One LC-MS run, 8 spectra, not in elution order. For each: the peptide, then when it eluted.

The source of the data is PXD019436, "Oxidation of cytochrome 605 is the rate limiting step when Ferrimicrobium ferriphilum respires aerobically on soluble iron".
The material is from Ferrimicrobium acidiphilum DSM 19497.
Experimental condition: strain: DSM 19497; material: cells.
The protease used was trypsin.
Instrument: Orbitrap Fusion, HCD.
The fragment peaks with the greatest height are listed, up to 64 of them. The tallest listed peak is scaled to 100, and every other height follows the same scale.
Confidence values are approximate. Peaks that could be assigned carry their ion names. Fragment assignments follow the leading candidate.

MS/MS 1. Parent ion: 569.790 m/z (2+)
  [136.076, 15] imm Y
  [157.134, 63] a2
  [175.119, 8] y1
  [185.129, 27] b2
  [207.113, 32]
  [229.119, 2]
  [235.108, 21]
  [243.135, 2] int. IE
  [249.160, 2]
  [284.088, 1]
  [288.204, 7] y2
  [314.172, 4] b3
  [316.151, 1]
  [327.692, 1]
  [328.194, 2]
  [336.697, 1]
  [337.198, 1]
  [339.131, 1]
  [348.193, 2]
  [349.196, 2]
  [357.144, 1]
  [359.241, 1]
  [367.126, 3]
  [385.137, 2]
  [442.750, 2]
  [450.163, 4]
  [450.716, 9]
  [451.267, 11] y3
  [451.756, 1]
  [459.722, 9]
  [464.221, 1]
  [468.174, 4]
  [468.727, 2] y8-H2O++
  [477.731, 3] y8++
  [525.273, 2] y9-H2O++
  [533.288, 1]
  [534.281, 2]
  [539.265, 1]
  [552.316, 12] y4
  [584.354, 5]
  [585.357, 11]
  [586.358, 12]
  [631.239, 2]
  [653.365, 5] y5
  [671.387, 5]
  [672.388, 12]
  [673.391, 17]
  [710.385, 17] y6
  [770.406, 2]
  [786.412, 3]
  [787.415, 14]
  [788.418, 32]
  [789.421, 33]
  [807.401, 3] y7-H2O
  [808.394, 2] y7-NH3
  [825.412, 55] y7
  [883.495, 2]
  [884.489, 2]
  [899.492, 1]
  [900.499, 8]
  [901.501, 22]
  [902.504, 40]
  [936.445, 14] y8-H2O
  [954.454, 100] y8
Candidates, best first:
* AIEN(+0.98)GTTYLR (99%)
tR = 26.1 min

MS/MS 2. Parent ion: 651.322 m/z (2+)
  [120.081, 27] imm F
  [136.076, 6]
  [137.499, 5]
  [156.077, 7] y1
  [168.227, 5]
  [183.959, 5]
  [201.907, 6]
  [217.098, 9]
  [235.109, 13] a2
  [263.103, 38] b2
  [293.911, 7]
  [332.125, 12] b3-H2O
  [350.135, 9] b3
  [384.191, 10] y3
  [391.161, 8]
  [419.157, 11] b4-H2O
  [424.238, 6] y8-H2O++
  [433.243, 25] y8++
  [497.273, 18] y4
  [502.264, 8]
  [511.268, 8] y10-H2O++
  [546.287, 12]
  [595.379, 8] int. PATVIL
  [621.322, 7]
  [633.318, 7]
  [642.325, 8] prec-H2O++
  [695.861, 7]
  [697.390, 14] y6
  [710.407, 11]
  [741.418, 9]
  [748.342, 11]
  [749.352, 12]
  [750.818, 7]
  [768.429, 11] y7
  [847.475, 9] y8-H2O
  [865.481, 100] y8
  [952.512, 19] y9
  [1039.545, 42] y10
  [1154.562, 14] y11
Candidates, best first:
* FDSSPATVILDH (99%)
tR = 33.6 min

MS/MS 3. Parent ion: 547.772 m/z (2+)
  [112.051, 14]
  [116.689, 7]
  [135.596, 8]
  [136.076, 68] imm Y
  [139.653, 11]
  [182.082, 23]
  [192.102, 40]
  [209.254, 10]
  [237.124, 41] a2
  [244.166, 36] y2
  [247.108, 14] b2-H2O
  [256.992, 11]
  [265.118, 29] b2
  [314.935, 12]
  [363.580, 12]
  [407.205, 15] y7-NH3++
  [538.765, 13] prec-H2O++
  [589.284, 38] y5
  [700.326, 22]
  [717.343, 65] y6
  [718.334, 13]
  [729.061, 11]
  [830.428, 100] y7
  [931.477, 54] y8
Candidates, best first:
* YTLQDETPK (99%)
tR = 25.4 min

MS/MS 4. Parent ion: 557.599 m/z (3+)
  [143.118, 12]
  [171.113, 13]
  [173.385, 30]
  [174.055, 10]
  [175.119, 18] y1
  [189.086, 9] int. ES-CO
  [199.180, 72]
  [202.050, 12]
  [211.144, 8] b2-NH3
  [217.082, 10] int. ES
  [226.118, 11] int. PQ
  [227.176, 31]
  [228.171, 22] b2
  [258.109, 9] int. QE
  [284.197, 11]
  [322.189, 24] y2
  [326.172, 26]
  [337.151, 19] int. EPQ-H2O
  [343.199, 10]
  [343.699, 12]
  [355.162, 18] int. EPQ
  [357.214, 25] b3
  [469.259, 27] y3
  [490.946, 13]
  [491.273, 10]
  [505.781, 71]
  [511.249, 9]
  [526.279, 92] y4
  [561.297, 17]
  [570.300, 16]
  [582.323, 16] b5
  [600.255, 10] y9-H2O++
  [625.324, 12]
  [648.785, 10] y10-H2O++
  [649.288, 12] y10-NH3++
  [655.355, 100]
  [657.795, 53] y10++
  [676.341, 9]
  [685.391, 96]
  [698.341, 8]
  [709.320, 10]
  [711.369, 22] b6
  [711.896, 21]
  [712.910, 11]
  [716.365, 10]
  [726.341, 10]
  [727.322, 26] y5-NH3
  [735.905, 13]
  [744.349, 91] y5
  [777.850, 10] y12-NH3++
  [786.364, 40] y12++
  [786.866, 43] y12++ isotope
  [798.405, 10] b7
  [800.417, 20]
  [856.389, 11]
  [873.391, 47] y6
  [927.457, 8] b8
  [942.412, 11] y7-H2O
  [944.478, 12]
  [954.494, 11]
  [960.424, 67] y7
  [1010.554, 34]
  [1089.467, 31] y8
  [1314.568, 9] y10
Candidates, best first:
* VKEPQESEW(+31.99)GFFR (90%)
tR = 29.6 min

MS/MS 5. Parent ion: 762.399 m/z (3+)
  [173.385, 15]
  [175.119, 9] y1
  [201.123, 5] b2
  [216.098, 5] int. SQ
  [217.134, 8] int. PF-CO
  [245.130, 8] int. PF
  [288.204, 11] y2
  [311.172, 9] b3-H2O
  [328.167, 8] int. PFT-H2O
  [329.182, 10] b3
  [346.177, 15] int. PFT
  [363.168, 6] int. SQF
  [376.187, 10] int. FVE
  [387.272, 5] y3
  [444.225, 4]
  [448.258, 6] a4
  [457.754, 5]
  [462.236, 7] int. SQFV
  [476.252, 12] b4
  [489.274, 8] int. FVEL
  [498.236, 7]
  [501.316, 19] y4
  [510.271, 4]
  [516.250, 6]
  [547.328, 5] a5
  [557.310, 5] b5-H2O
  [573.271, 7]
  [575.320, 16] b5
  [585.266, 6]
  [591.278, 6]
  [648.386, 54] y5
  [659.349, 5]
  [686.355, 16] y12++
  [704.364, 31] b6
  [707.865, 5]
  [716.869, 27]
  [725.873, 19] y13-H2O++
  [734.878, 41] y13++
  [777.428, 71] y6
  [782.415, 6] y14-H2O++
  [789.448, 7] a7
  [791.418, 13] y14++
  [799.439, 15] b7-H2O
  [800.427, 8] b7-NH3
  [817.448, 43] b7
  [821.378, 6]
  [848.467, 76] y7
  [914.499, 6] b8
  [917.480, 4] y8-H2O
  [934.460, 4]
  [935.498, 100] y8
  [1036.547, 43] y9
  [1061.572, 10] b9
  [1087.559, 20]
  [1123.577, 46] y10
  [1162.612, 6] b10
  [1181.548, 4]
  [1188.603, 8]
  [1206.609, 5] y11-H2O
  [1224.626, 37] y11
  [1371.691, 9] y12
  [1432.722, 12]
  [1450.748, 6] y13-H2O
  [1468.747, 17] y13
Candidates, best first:
* LSQFVELPFTSTSAEFNVLR (99%)
tR = 46.2 min

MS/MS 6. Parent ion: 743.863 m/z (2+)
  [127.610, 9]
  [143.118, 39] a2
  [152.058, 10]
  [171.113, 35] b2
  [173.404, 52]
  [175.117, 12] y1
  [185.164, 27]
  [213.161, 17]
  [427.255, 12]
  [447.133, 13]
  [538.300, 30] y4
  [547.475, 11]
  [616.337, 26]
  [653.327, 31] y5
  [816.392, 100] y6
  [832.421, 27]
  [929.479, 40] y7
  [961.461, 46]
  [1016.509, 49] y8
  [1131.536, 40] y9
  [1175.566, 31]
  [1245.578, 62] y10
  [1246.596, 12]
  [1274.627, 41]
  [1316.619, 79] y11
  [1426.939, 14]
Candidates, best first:
* AVANN(+0.98)SLYDSYIR (98%)
tR = 31.2 min

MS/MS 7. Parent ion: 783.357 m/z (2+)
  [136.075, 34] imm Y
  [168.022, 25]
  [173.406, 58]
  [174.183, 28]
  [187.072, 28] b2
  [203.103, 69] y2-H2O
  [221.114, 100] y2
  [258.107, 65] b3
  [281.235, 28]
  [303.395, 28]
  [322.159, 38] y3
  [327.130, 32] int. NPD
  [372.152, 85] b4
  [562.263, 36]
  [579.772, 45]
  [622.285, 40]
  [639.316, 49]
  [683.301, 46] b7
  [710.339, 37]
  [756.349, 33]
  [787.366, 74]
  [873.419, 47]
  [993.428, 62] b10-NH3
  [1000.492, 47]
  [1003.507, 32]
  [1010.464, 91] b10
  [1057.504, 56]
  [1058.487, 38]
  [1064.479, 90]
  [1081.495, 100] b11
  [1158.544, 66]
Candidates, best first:
* ADANPDVNNVAYTTT (99%)
tR = 27.7 min

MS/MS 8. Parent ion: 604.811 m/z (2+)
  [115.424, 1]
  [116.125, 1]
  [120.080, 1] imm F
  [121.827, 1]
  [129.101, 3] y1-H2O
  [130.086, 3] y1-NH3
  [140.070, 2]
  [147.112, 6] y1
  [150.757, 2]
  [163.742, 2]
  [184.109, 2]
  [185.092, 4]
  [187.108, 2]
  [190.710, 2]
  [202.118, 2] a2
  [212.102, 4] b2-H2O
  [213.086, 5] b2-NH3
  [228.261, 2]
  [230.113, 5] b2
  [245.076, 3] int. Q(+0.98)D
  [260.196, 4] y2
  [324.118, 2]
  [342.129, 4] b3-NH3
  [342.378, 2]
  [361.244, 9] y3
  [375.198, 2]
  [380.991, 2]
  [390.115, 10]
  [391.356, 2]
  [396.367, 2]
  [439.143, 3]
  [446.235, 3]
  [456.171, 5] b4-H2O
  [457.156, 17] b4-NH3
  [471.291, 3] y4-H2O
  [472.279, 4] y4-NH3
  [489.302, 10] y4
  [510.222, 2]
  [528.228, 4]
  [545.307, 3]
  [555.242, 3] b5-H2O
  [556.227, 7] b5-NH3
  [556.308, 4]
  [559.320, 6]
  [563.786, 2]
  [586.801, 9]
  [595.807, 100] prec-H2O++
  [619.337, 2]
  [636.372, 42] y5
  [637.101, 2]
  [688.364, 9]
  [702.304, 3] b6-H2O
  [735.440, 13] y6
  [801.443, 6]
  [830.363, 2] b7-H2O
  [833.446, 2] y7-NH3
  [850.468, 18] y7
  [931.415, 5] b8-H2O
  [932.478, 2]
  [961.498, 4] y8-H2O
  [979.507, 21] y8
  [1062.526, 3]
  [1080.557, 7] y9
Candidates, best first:
* QTQ(+0.98)DVFQTLK (99%)
tR = 30.2 min